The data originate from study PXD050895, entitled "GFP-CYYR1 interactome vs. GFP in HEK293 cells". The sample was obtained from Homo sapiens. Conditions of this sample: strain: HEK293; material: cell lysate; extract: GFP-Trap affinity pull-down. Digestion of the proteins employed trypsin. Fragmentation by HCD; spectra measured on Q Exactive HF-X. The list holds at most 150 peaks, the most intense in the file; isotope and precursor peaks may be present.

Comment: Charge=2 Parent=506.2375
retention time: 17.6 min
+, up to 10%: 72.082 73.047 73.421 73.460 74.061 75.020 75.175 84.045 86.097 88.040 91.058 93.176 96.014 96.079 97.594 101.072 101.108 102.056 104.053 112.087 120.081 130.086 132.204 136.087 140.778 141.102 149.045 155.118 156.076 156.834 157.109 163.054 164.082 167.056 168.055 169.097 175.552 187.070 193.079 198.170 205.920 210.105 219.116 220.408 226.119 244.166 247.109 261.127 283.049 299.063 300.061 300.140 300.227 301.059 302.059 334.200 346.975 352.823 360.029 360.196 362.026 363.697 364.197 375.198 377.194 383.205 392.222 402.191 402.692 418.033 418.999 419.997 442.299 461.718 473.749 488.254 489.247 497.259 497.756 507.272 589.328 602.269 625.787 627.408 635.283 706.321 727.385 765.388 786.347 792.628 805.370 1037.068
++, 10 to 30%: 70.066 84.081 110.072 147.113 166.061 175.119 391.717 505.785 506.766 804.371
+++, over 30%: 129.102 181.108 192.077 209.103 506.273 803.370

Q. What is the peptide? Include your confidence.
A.
* AHPAMEAER	99%

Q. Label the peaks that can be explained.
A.
175.12: y1
375.20: y3
635.28: y5
706.32: y6
803.37: y7
402.19: y7++
209.10: b2
377.19: b4
157.11: y1-H2O
786.35: y7-NH3
461.72: y8-H2O++
181.11: a2
141.10: internal PA-CO
169.10: internal PA
300.14: internal PAM
70.07: imm. P
84.05: imm. E-H2O
102.06: imm. E
104.05: imm. M
110.07: imm. H
112.09: imm. R-NH3
210.11: b2 M+1
402.69: y7++ M+1
804.37: y7 M+1
805.37: y7 M+2

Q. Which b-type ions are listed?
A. b2 and b4.

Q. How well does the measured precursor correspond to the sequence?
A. The theoretical value, m/z 506.2375, yields a relative error of +0.1 ppm.

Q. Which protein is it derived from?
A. UBA-like domain-containing protein 1 (UBALD1, Q8TB05), residues 169 to 177.

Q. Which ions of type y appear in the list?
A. y1, y3, y5, y6 and y7.